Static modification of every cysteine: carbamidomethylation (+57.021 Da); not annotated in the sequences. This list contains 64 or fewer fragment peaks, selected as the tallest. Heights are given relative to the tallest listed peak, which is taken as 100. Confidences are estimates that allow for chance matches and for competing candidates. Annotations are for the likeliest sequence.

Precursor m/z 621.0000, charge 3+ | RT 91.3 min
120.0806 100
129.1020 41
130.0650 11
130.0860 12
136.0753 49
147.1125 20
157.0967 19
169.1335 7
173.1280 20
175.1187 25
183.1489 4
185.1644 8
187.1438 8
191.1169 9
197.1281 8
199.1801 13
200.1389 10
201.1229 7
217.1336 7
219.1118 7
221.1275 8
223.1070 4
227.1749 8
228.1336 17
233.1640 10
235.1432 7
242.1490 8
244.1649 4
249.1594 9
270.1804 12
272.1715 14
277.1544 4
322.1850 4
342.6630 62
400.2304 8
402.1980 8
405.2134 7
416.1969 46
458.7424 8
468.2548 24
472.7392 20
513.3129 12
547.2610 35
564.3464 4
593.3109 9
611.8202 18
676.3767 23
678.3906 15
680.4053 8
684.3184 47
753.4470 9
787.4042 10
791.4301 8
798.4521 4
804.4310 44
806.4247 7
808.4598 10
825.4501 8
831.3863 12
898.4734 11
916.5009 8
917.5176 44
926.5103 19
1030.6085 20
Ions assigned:
175.1187,y1
272.1715,y2
400.2304,y3
513.3129,y4
676.3767,y5
804.4310,y6
917.5176,y7
1030.6085,y8
547.2610,b4
684.3184,b5
342.6630,b5++
831.3863,b6
416.1969,b6++
472.7392,b7++
593.3109,b9++
787.4042,y6-NH3
199.1801,LL-CO internal
227.1749,LL internal
242.1490,LQ internal
249.1594,YL-CO internal
277.1544,YL internal
405.2134,LQY internal
120.0806,immonium F
136.0753,immonium Y
Possible peptides:
* RNFEHFLLQYLQPR (prob. 99%)
Monoisotopic mass: 1859.9795 Da; Error: -0.7 ppm; Matched intensity: 59%; Cleavages seen: 10 of 13; Protein match: Mitochondrial tRNA-specific 2-thiouridylase 1 (TRMU, O75648); Position in protein: 227-240; Residues the ladder does not order: R1-E4

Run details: organism=Homo sapiens. Conditions of this sample: run type: fraction series; strain: HEK293; material: cells; dose: 1 mg peptide; fraction: 06. The peptides come from proteins digested with trypsin. The method of fragmentation was HCD.